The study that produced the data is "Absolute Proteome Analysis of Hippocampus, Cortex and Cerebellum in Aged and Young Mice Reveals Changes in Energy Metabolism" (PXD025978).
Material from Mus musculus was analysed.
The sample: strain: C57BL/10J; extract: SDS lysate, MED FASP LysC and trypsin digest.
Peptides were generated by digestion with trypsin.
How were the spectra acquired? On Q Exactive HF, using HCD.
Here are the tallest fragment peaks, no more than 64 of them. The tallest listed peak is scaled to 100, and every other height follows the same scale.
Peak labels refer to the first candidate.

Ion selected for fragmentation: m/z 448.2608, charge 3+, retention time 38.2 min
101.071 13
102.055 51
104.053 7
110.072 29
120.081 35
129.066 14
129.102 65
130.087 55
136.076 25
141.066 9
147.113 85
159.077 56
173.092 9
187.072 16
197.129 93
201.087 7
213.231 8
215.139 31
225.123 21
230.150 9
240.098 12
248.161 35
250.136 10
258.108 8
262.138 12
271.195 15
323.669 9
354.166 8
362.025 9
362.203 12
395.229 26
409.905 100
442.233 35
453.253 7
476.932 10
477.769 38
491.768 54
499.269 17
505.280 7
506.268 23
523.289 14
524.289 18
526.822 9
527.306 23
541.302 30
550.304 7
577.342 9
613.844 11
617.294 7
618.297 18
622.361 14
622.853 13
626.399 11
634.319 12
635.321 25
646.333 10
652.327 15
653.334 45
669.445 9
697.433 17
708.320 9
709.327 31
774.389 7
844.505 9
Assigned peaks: 147.11: y1; 248.16: y2; 362.20: y3; 250.14: y4^2; 646.33: y5; 323.67: y5^2; 774.39: y7; 626.40: b6; 697.43: b7; 844.51: b8; 129.10: y1-H2O; 130.09: y1-NH3; 230.15: y2-H2O; 173.09: y3-NH3^2; 669.45: a7; 110.07: immonium H; 120.08: immonium F
Ranking:
#1 VSRLLGAFHNTK | very high
Mods: none; Elemental formula: C60H99N19O16; Error: +6.6 ppm; Bond coverage: 7 of 11; Residues the ladder does not order: V1-L5